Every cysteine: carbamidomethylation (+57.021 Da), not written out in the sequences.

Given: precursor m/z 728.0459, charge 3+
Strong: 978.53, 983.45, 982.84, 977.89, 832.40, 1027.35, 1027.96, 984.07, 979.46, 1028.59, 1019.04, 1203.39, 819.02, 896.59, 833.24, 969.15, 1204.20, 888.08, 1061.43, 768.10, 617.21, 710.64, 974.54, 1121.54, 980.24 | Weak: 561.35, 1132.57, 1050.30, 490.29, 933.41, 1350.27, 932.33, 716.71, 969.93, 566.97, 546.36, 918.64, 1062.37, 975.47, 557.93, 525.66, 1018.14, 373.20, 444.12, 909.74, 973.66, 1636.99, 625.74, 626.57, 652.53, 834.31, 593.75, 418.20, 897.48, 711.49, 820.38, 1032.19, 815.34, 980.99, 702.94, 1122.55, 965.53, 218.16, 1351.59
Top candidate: KVYQENGLEAAFSQAKAEAK
Est. probability: 0.99
PTMs: none
Elemental formula: C96H152N26O32
Share of listed intensity explained: 49%
Bonds covered: 14 of 19
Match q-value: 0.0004
Protein's organism: Trichococcus patagoniensis
Explained peaks:
b18²⁺: 983.45
y18²⁺: 977.89
y8: 832.40
y19²⁺: 1027.35
y9: 979.46
b11: 1203.39
b15²⁺: 819.02
y17²⁺: 896.59
y8 M+1: 833.24
b11 M+1: 1204.20
b9: 1061.43
y15²⁺: 768.10
y6: 617.21
y11: 1121.54
y11²⁺: 561.35
b10: 1132.57
y9²⁺: 490.29
b8: 932.33
b10²⁺: 566.97
y5: 546.36
b17²⁺: 918.64
b9 M+1: 1062.37
y10²⁺: 525.66
y12²⁺: 625.74
y4: 418.20
y8-NH3: 815.34
y11 M+1: 1122.55
y2: 218.16

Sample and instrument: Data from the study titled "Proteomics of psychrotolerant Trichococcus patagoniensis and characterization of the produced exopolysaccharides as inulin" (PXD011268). The sample under study is from Trichococcus patagoniensis. Sample details: strain: DSM 18806T; material: cells; treatment: growth at 30 °C; extract: French press lysate, in-gel tryptic digest; fraction: gel slice b. For digestion, trypsin was used. The instrument was LTQ Orbitrap, and the fragmentation method was CID. Expect fragment mass errors of up to 0.5 m/z.